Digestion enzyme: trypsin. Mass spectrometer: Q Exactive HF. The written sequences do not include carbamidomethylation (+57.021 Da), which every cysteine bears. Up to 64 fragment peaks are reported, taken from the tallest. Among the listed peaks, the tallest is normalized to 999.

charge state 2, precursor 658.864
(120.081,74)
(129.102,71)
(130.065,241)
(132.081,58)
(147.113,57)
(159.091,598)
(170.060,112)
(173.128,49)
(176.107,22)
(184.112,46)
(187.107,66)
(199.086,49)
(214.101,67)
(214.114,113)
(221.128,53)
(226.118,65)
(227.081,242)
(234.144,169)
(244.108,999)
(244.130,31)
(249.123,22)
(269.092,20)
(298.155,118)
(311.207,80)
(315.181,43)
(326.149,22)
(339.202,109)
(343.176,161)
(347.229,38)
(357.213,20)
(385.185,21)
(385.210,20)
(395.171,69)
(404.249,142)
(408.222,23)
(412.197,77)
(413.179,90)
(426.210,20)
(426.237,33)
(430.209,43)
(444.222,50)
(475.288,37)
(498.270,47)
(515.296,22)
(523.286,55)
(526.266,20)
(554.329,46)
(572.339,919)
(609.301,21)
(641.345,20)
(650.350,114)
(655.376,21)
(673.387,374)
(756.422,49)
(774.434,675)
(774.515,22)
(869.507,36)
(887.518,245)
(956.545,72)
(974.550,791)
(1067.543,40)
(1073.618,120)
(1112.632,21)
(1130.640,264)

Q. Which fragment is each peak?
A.
- 147.113: y1 +K
- 234.144: y2 +S
- 347.229: y3 +L
- 404.249: y4 +G
- 475.288: y5 +A
- 572.339: y6 +P
- 673.387: y7 +T
- 774.434: y8 +T
- 1073.618: y11 +ISV
- 1130.640: y12 +G
- 244.108: b2 +WG
- 444.222: b4 +IS
- 129.102: y1-H2O
- 554.329: y6-H2O
- 655.376: y7-H2O
- 756.422: y8-H2O
- 1112.632: y12-H2O
- 426.210: b4-H2O
- 650.350: precursor-NH3^2
- 187.107: int. SV
- 226.118: int. PAG
- 339.202: int. PAGL
- 357.213: int. GISV
- 426.237: int. PAGLS
- 159.091: immonium W

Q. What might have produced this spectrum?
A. WGISVTTPAGLSK (prob. 0.99)

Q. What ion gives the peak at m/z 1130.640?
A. The signal at m/z 1130.640 is annotated y12: the last 12 residues (GISVTTPAGLSK), charge 1+.

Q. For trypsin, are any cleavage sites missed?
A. It has none.